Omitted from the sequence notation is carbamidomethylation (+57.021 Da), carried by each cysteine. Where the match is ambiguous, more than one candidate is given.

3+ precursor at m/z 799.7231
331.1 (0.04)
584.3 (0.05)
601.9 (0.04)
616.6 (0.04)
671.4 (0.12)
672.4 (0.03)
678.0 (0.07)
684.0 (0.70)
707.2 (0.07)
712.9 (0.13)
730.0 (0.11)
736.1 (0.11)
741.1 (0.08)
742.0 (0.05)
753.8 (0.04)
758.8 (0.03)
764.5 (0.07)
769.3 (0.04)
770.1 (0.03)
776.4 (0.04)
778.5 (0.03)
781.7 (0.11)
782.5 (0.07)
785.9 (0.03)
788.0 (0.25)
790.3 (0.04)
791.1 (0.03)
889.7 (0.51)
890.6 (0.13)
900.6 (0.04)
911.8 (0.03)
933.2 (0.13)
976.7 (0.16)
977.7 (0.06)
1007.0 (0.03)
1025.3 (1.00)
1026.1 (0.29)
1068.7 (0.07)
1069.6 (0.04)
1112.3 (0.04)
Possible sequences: {"SSSSPSSPEAPASSPLKPDDINAR": "probable, 90%"}
PTMs: none
Molecular formula: C99H161N29O40
Theoretical neutral mass: 2396.1456 Da
Bond coverage: 7 of 23
From protein: Uncharacterized protein (Tb03.30P12.470, Q57ZD0)
Residues the ladder does not order: P8-E9, P11-R24
Peak labels: 741.1 y14(2+); 776.4 y15(2+); 889.7 y17(2+); 933.2 y18(2+); 976.7 y19(2+); 1025.3 y20(2+); 684.0 y20(3+); 1068.7 y21(2+); 712.9 y21(3+); 331.1 b4-18

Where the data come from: Sampled organism(s): Trypanosoma brucei brucei TREU927. Conditions of this sample: strain: TREU927; material: affinity-purified mitoribosomal small subunit assembly intermediate. Enzymatic digestion was performed using trypsin. The mass spectrometer used for acquisition was LTQ Orbitrap Elite. Fragments were measured at unit resolution, so match them within 0.5 m/z.